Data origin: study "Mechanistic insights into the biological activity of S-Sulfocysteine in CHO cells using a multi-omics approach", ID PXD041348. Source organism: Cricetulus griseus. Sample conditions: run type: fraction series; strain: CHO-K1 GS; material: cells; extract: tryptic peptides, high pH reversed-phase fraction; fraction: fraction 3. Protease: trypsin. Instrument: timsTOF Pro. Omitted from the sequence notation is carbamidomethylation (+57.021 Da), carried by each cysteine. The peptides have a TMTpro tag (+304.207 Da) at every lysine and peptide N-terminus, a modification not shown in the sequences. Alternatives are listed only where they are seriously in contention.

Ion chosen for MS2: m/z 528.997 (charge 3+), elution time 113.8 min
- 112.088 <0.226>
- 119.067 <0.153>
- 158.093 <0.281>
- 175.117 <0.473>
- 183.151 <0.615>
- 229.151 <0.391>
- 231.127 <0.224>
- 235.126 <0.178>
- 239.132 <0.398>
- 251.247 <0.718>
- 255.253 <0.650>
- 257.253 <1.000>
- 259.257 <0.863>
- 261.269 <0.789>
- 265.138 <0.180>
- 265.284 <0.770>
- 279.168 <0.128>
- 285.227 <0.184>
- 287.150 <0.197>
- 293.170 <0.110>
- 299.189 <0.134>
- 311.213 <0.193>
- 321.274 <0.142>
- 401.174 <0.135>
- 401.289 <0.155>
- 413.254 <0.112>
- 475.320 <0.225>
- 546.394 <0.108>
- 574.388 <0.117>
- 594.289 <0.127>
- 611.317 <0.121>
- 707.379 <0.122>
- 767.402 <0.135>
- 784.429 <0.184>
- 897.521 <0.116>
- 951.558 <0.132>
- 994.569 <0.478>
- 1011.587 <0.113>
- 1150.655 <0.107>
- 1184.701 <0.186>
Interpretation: LGVPIREDLLR, 0.90
Modifications: only the fixed ones; Formula: C65[13C]7H126N18[15N]2O19; Calculated mass: 1583.9684 Da; Explained intensity: 25%; Protein's organism: Cricetulus griseus; Order not shown by the fragments: L1-G2, P4-D8
Assigned peaks:
m/z 175.117: y1+
m/z 401.289: y3+
m/z 1011.587: y8+
m/z 475.320: b2+
m/z 574.388: b3+
m/z 1184.701: b8+
m/z 158.093: y1-NH3+
m/z 784.429: y6-NH3+
m/z 897.521: y7-NH3+
m/z 994.569: y8-NH3+
m/z 1150.655: y10-NH3+
m/z 546.394: a3+
m/z 611.317: int PIRED
m/z 112.088: R-NH3 immonium